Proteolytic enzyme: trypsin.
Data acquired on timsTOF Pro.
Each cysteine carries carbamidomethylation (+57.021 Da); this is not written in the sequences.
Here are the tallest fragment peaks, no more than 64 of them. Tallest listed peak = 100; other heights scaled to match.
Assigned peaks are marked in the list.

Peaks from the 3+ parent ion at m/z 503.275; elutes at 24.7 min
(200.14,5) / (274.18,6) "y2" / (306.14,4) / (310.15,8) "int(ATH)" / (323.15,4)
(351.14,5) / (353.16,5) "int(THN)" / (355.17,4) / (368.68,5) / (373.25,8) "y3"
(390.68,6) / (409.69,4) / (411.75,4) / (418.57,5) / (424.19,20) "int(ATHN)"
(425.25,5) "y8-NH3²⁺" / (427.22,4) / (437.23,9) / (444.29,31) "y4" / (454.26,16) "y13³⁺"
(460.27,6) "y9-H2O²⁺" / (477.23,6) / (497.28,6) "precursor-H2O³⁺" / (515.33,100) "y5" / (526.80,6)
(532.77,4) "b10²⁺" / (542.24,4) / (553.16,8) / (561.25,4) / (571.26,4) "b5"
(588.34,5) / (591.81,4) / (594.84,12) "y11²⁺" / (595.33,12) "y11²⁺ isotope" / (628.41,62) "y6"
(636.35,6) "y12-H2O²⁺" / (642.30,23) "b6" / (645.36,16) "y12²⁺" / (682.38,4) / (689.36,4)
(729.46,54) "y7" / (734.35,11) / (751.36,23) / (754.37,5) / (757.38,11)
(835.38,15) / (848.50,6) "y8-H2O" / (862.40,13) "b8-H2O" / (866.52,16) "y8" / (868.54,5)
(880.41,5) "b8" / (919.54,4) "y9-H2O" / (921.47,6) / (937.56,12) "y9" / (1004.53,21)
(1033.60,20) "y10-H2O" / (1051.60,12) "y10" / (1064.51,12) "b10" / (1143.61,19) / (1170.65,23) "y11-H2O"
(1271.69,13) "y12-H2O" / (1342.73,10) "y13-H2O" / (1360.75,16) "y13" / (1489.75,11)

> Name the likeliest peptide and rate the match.
1) FATHNAHTLAAVVR (0.99)